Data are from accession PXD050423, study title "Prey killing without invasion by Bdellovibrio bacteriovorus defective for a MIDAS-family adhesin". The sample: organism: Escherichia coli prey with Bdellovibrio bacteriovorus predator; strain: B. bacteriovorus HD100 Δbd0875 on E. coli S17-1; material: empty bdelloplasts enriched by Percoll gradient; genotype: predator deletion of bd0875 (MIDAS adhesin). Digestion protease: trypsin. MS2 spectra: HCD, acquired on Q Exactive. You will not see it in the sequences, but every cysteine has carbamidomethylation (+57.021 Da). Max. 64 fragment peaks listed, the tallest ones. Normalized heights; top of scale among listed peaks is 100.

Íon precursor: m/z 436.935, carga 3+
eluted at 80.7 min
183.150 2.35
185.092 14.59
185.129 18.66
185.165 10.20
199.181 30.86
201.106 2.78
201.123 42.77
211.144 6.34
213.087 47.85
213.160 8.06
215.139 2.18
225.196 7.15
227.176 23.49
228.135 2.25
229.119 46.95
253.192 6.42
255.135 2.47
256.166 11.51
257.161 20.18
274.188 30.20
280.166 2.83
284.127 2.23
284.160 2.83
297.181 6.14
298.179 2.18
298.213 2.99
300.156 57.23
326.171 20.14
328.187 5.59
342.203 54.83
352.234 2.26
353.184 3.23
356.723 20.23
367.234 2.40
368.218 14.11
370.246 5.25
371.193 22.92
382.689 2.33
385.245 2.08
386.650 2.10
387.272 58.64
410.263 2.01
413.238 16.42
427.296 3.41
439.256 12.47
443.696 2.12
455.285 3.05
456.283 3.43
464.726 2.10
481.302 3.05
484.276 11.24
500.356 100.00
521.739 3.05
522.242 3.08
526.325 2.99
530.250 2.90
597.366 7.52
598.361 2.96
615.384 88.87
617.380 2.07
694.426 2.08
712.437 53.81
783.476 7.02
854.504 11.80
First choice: LLDLAAPDIIVR (99%)
PTMs: none
Chemical formula: C60H105N15O17
Calculated mass: 1307.7813 Da
Cleavages seen: 10 of 11
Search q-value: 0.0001
Observed mass: 1307.783 Da
Annotated peaks: y2 at 274.188, y3 at 387.272, y4 at 500.356, y5 at 615.384, y6 at 712.437, y6^2+ at 356.723, y7 at 783.476, y8 at 854.504, y11^2+ at 598.361, b2 at 227.176, b3 at 342.203, b4 at 455.285, b5 at 526.325, b6 at 597.366, y2-NH3 at 257.161, y3-NH3 at 370.246, a2 at 199.181, a4 at 427.296, int PD-CO at 185.092, int LA at 185.129, int IV-CO at 185.165, int LD-CO at 201.123, int PD at 213.087, int IV at 213.160, int LD at 229.119, int LAA at 256.166, int APD at 284.127, int DLA at 300.156, int PDI at 326.171, int DLAA at 371.193, int LDLA at 413.238, int PDII at 439.256